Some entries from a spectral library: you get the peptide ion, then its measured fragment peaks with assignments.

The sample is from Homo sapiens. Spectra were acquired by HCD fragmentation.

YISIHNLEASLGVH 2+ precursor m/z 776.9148
* 110.072 / 42.2 "Imm-H"
* 120.082 / 4.7
* 129.104 / 2.7
* 136.077 / 16.5 "Imm-Y"
* 156.078 / 100.0 "y1"
* 156.091 / 4.3
* 173.131 / 5.9
* 212.068 / 3.9
* 229.096 / 3.9
* 244.169 / 3.2
* 249.162 / 37.0 "a2"
* 252.111 / 13.8 "internal HN"
* 255.146 / 7.3 "y2"
* 277.156 / 17.7 "b2"
* 312.168 / 18.4 "y3"
* 317.584 / 3.7
* 346.178 / 21.2 "b3-H2O"
* 364.191 / 25.0 "b3"
* 425.254 / 7.8 "y4"
* 429.170 / 4.0
* 451.943 / 4.1
* 478.274 / 4.0
* 505.317 / 4.3
* 512.288 / 6.5 "y5"
* 538.778 / 38.9 "y10++"
* 583.326 / 5.4 "y6"
* 586.340 / 5.9 "a5"
* 595.312 / 12.0 "y11++"
* 609.948 / 3.7
* 612.311 / 5.7
* 614.337 / 5.8 "b5"
* 629.841 / 4.6 "y12-H2O++"
* 638.838 / 29.6 "y12++"
* 693.609 / 4.4
* 712.364 / 15.4 "y7"
* 728.373 / 6.2 "b6"
* 767.912 / 6.3 "parent-H2O++"
* 822.420 / 5.9
* 825.448 / 5.6 "y8"
* 847.481 / 16.6
* 921.482 / 8.6 "y9-H2O"
* 939.495 / 24.5 "y9"
* 1022.537 / 6.1
* 1076.556 / 35.1 "y10"
* 1276.681 / 18.0 "y12"
* 1397.760 / 6.7 "b13"
* 1401.020 / 5.3
Estimated confidence: almost certain

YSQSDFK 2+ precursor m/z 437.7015
* 119.049 / 8.8
* 120.074 / 1.0
* 120.081 / 8.1 "Imm-F"
* 129.102 / 20.6 "y1-H2O"
* 130.086 / 7.7 "y1-NH3"
* 136.076 / 100.0 "Imm-Y"
* 147.044 / 1.4
* 147.113 / 11.7 "y1"
* 158.092 / 1.1
* 175.086 / 2.0
* 175.119 / 4.4
* 178.086 / 17.5
* 181.061 / 1.4
* 188.070 / 1.1
* 198.087 / 1.9 "internal SQ-H2O"
* 216.097 / 7.4 "internal SQ"
* 223.107 / 25.9 "a2"
* 233.093 / 1.4 "b2-H2O"
* 251.102 / 6.2 "b2"
* 276.171 / 6.7 "y2-H2O"
* 277.155 / 1.2 "y2-NH3"
* 292.145 / 1.6
* 294.181 / 40.3 "y2"
* 313.114 / 5.9 "internal QSD-H2O"
* 331.125 / 3.5 "internal QSD"
* 361.149 / 1.6 "b3-H2O"
* 384.609 / 1.4
* 391.199 / 1.2 "y3-H2O"
* 400.147 / 1.5
* 409.208 / 4.0 "y3"
* 414.128 / 4.9
* 418.159 / 1.8 "internal SQSD"
* 475.067 / 1.2
* 478.186 / 1.1
* 496.239 / 12.1 "y4"
* 547.219 / 1.2
* 589.268 / 1.7
* 606.285 / 8.2 "y5-H2O"
* 607.271 / 14.5 "y5-NH3"
* 624.297 / 6.4 "y5"
* 658.281 / 1.2
* 676.294 / 1.4
* 693.319 / 5.6 "y6-H2O"
* 694.306 / 1.4 "y6-NH3"
* 711.330 / 36.2 "y6"
* 721.320 / 2.2
* 872.523 / 1.2
Estimated confidence: almost certain

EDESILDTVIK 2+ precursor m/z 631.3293
* 118.086 / 4.9
* 129.102 / 12.8 "y1-H2O"
* 130.050 / 2.8
* 130.086 / 6.2 "y1-NH3"
* 136.076 / 4.0
* 147.113 / 12.8 "y1"
* 155.118 / 2.1
* 171.076 / 3.6
* 173.129 / 6.3 "internal SI-CO"
* 181.061 / 8.0
* 199.071 / 19.9
* 201.124 / 5.3 "internal SI"
* 209.056 / 2.2
* 217.082 / 19.7 "a2"
* 227.066 / 29.4 "b2-H2O"
* 233.129 / 2.1
* 245.077 / 20.0 "b2"
* 260.197 / 17.2 "y2"
* 298.140 / 4.0 "internal DTV-H2O"
* 310.104 / 2.0
* 312.155 / 6.0 "internal ESI-H2O"
* 314.098 / 3.4
* 316.150 / 4.8 "internal DTV"
* 328.114 / 6.0
* 330.167 / 5.8 "internal ESI"
* 338.098 / 9.0
* 356.109 / 14.5 "b3-H2O"
* 359.264 / 5.6 "y3"
* 374.119 / 4.7 "b3"
* 379.126 / 3.6
* 383.229 / 2.2
* 397.134 / 4.0
* 401.243 / 2.3
* 407.120 / 6.7
* 411.224 / 6.2
* 415.147 / 4.0
* 425.130 / 23.7
* 425.237 / 2.3
* 427.183 / 2.2
* 429.235 / 12.5 "internal SILD"
* 443.141 / 26.5 "b4-H2O"
* 460.313 / 17.8 "y4"
* 461.150 / 3.5 "b4"
* 492.208 / 3.0
* 501.270 / 3.1
* 510.219 / 10.1
* 514.328 / 2.6
* 524.306 / 3.3
* 528.231 / 5.7
* 538.215 / 11.6
* 542.320 / 5.1
* 548.796 / 2.8
* 556.225 / 5.0 "b5-H2O"
* 575.340 / 39.8 "y5"
* 593.333 / 2.8
* 611.335 / 2.9
* 670.414 / 3.4 "y6-H2O"
* 688.424 / 100.0 "y6"
* 801.508 / 27.0 "y7"
* 888.539 / 35.1 "y8"
* 999.560 / 6.2
* 1000.547 / 3.5 "y9-NH3"
* 1017.582 / 14.3 "y9"
* 1132.608 / 3.7 "y10"
Estimated confidence: almost certain